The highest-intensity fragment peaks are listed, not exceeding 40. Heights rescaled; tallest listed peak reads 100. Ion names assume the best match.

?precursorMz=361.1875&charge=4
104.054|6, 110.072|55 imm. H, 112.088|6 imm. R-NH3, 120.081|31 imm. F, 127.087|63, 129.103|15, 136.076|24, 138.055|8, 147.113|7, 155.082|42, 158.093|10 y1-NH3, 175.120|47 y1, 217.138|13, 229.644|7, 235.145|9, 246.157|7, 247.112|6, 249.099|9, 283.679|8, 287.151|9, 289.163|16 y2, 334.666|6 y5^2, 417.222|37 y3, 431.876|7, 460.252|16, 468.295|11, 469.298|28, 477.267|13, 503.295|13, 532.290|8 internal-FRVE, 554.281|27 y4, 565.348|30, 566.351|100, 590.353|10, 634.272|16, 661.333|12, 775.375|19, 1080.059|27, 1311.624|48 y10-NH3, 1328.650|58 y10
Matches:
#1 IFRVEENHQNR [0.99]
Chemical formula: C61H96N22O19 | Calculated mass: 1440.7222 Da | Bond coverage: 6 of 10 | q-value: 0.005 | Protein: BCLAF1 and THRAP3 family member 3 (Bclaf3, A2AG58) | Protein's organism: Mus musculus

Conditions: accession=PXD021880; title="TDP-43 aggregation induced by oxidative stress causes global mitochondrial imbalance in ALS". Taxonomy: Mus musculus. Protease used: trypsin. Acquired on Q Exactive HF. Fragment peaks have been charge-reduced to 1+ wherever their charge could be determined.